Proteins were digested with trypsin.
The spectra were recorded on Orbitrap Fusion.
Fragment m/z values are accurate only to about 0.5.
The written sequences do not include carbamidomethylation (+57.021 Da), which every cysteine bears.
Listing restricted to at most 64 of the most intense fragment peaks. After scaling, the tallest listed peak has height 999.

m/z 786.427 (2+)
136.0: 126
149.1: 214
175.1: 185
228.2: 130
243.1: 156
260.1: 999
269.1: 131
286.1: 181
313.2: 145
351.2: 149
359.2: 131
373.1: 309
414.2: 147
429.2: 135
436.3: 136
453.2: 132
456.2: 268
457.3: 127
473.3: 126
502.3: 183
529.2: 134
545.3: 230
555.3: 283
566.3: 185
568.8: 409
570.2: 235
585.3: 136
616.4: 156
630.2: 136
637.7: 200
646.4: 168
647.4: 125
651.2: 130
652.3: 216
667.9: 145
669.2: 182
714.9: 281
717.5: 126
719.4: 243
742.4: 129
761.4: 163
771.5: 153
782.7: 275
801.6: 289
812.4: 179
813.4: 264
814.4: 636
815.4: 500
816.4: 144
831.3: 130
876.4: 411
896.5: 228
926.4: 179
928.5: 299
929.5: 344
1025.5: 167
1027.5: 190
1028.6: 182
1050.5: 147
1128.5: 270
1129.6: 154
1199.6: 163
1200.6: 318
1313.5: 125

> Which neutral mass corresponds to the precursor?
Applying (m/z − 1.00728) × 2 yields 1570.839 Da.

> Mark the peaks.
260.1 = y2 +LK | 646.4 = y6 | 717.5 = y7 +A | 814.4 = y8 +P | 928.5 = y9 +N | 1128.5 = y11 +TV | 1199.6 = y12 +A | 373.1 = b3 +MQI | 926.4 = b9 | 616.4 = a6 | 243.1 = b2-NH3 or y2-NH3 | 359.2 = y3 or y7++ | 545.3 = b5 or y5 | 1027.5 = y10 or b10 | 1129.6 = y11 isotope

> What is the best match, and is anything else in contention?
MQIATVNPATGEVLK (confidence 0.95)

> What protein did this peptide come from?
Aldehyde dehydrogenase (Tery_1926, Q113Z3), residues 1 to 15.

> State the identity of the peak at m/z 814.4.
m/z 814.4 is y8: the last 8 residues (PATGEVLK), charge 1+.

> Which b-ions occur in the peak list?
b3 and b9.

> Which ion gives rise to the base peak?
m/z 260.1, ion y2, the last 2 residues (LK), charge 1+.